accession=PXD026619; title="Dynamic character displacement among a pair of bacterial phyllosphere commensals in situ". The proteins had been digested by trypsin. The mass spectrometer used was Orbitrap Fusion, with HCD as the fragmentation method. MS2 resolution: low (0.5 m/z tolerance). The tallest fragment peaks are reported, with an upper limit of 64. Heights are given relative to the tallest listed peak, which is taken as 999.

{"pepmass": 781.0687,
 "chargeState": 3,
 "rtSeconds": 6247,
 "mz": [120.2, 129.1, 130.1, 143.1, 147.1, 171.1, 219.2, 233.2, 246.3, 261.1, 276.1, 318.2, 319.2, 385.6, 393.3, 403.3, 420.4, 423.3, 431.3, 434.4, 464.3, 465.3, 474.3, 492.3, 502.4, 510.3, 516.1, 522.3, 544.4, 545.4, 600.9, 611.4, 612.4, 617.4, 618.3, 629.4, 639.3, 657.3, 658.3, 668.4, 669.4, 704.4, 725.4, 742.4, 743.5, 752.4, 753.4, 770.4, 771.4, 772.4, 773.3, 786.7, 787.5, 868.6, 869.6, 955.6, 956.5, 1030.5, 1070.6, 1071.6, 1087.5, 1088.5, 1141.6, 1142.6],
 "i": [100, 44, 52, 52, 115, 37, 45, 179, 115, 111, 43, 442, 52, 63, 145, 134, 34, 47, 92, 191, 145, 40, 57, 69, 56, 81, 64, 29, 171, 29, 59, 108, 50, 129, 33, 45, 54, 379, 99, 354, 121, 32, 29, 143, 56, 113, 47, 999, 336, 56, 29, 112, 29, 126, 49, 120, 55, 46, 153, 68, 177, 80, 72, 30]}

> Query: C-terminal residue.
K, lysine.

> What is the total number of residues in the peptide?
Residues: 22.

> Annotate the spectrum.
147.1 → y1
246.3 → y2
393.3 → y3
464.3 → y4
611.4 → y5
668.4 → y6
868.6 → y8
955.6 → y9
1070.6 → y10
1141.6 → y11
786.7 → y15^2
510.3 → b5
657.3 → b6
770.4 → b7
434.4 → b8^2
1030.5 → b9
1087.5 → b10
544.4 → b10^2
600.9 → b11^2
129.1 → y1-H2O
130.1 → y1-NH3
492.3 → b5-H2O
639.3 → b6-H2O
752.4 → b7-H2O
742.4 → a7
120.2 → immonium F
465.3 → y4 13C
612.4 → y5 13C
658.3 → b6 13C
669.4 → y6 13C
753.4 → b7-H2O 13C
771.4 → b7 13C
869.6 → y8 13C
956.5 → y9 13C
1071.6 → y10 13C
1088.5 → b10 13C
1142.6 → y11 13C

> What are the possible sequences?
HGDSLFLPYGIADSSIGFAFVK
Probability: 0.99

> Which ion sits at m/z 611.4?
The signal at m/z 611.4 corresponds to y5, namely the last 5 residues (FAFVK), charge 1+.

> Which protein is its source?
Glycosidase (HKX05_10350, A0A147J7Z1, Sphingomonas sanguinis), residues 398 to 419; it is shared, with other genes numbering 1.